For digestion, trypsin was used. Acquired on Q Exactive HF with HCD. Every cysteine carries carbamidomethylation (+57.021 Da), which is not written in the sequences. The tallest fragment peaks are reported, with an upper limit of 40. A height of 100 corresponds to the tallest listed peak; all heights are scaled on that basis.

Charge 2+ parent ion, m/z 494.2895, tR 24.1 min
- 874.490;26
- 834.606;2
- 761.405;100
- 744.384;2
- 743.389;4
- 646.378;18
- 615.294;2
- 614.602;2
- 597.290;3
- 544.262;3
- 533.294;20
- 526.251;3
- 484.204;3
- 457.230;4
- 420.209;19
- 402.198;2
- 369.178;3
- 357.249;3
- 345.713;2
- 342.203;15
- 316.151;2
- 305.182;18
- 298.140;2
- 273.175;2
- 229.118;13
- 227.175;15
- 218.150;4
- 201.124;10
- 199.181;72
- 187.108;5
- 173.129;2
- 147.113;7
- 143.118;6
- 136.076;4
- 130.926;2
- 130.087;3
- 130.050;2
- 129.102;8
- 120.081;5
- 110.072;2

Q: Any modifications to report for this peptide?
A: No, none to report.

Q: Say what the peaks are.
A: y1 +K = 147.113, y2 +A = 218.150, y3 +S = 305.182, y4 +D = 420.209, y5 +I = 533.294, y6 +I = 646.378, y7 +D = 761.405, y8 +I = 874.490, b2 +II = 227.175, b3 +D = 342.203, y1-H2O = 129.102, y1-NH3 = 130.087, y2-NH3 = 201.124, y4-H2O = 402.198, y7-H2O = 743.389, y7-NH3 = 744.384, a2 = 199.181, ID internal = 229.118, IDS-H2O internal = 298.140, IDS internal = 316.151, DIID internal = 457.230

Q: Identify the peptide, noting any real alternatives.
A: {"IIDIIDSAK": "almost certain"}

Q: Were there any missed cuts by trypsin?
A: Zero.

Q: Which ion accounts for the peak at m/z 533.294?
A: mz=533.294; ion=y5; description=the last 5 residues (IDSAK), charge 1+